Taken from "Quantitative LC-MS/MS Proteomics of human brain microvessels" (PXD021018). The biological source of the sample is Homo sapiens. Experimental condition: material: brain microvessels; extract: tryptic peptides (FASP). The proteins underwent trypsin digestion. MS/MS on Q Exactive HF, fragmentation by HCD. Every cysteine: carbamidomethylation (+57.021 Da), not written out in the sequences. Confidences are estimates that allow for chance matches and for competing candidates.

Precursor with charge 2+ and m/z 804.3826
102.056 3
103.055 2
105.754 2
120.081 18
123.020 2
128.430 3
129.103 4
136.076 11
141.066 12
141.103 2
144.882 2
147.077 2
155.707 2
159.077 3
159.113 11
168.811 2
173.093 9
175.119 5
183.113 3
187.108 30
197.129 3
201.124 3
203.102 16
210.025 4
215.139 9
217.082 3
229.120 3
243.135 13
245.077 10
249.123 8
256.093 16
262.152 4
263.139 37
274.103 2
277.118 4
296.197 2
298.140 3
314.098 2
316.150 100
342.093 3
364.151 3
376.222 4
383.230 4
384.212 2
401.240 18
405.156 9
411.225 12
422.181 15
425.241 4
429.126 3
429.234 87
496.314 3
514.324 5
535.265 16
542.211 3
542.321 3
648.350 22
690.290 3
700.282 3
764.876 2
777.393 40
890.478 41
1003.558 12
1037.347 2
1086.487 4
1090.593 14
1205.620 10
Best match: GTDEDSLIEIICSR, secure, 99%
PTMs: only the fixed ones; Molecular formula: C65H110N18O27S; Calculated mass: 1606.7509 Da; Precursor error: -0.1 ppm; Explained intensity: 58%; Backbone bonds with an ion: 12 of 13; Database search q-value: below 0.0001; Peptide ends: one end was not made by the enzyme; Order not shown by the fragments: G1-T2
Labelled peaks: int. DSL (316.150); int. DSLI (429.234); y7 (890.478); y6 (777.393); y5 (648.350); b3-H2O (256.093); y4 (535.265); y3 (422.181); y9 (1090.593); y8 (1003.558); b2-H2O (141.066); y10 (1205.620); y3-NH3 (405.156); y1 (175.119); y2 (262.152); b7-H2O (700.282); int. DSL-H2O (298.140); Imm-E (102.056); b2 (159.077); b3 (274.103)